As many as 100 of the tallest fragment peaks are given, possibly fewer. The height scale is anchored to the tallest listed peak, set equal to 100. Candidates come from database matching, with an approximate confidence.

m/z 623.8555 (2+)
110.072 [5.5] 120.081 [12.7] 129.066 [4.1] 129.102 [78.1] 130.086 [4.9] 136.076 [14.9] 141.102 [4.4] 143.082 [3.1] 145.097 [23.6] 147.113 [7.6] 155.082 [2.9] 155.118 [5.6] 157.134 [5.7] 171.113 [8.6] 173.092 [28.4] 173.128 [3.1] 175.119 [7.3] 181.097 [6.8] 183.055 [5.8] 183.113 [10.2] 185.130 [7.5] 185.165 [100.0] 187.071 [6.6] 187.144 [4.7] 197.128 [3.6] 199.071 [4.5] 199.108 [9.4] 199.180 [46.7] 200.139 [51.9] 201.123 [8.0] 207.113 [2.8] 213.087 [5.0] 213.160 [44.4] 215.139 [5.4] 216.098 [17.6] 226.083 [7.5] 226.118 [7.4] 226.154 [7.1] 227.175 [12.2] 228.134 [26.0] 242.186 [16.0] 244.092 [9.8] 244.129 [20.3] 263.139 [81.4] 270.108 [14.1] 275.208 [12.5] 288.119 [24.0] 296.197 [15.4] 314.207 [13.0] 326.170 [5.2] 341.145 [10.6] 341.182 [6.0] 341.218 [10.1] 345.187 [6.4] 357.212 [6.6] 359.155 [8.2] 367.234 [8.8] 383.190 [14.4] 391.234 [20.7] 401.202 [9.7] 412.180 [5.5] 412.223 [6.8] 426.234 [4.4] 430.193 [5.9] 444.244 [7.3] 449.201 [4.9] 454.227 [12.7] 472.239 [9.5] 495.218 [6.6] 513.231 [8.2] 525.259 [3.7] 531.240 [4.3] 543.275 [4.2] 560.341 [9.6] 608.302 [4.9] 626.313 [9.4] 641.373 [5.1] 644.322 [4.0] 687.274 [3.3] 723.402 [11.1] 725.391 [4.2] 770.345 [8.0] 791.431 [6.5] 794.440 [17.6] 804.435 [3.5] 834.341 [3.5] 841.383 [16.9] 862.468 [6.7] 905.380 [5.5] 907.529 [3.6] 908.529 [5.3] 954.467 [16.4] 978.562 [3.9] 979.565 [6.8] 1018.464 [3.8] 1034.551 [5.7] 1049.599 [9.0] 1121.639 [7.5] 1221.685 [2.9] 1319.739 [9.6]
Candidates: {"LVTAAGETLKPF": "high"}
Modified residues: none | Theoretical neutral mass: 1245.6969 Da | Matched intensity: 33% | Bonds covered: 6 of 11 | Precursor neutral mass: 1245.696 Da | Specificity: one end was not made by the enzyme
Fragment assignments: 263.139 is y2; 391.234 is y3; 791.431 is y7; 862.468 is y8; 1034.551 is y10; 213.160 is b2; 314.207 is b3; 296.197 is b3-18; 367.234 is b4-18; 185.165 is a2; 226.118 is internal TAA-18; 244.129 is internal TAA; 270.108 is internal GET-18; 288.119 is internal GET; 359.155 is internal AGET; 401.202 is internal GETL; 120.081 is imm F

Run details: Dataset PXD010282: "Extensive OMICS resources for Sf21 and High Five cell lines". The study's record names Spodoptera frugiperda and Trichoplusia ni. Proteins were digested with trypsin. Note that fragments of known charge are reported as if singly charged.